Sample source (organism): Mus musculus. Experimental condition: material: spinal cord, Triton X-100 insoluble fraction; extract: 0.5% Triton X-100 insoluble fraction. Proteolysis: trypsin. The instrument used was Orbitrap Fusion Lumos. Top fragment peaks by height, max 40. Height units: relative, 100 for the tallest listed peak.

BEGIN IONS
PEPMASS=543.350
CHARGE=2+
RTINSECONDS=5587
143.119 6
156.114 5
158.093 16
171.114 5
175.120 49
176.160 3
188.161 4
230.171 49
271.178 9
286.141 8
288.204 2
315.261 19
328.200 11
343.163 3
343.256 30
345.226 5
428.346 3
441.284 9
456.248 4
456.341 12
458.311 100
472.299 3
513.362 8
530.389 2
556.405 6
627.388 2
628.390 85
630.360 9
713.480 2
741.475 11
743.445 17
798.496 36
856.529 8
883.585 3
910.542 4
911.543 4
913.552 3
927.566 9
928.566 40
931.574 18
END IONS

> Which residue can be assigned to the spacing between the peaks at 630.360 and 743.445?
The spacing comes out at 113.085. That corresponds to leucine or isoleucine (L/I), residue mass 113.084.

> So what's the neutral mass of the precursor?
From (m/z − 1.00728) × 2 we get 1084.685 Da.

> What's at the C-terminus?
Arginine, R.

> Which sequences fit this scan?
1. (tmt)-LLGDLGLR	firm

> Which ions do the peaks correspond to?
[(458.311, "y4"), (628.390, "b4"), (230.171, "whole tag"), (175.120, "y1"), (798.496, "b6"), (343.256, "b1"), (315.261, "a1"), (743.445, "y7"), (158.093, "y1-NH3"), (456.341, "b2"), (328.200, "y3-NH3"), (741.475, "b5"), (271.178, "y2-NH3"), (630.360, "y6"), (441.284, "y4-NH3"), (513.362, "b3"), (286.141, "int. LGD"), (143.119, "int. LG-CO"), (171.114, "int. LG"), (345.226, "y3"), (428.346, "a2"), (343.163, "int. GDLG"), (713.480, "a5"), (288.204, "y2")]